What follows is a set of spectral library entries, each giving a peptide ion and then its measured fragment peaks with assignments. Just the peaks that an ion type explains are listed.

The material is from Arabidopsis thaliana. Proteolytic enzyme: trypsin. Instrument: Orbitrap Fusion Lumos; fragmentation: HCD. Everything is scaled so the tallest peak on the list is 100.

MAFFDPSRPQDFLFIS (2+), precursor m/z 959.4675
* 1306.680 / 100 "y11"
* 350.153 / 87 "b3"
* 203.084 / 85 "b2"
* 1292.579 / 81 "b11"
* 1552.730 / 80 "b13"
* 681.332 / 78 "PSRPQD internal"
* 1439.653 / 65 "b12"
* 646.792 / 60 "b11^2"
* 1524.735 / 54 "a13"
* 410.171 / 51 "FFD internal"
* 952.436 / 45 "b8"
* 720.332 / 43 "b12^2"
* 1671.806 / 42 "a14"
* 1699.797 / 41 "b14"
* 612.253 / 35 "b5"
* 175.089 / 34 "a2"
* 341.146 / 32 "PQD internal"
* 1421.701 / 29 "y12"
* 219.134 / 28 "y2"
How sure: 0.99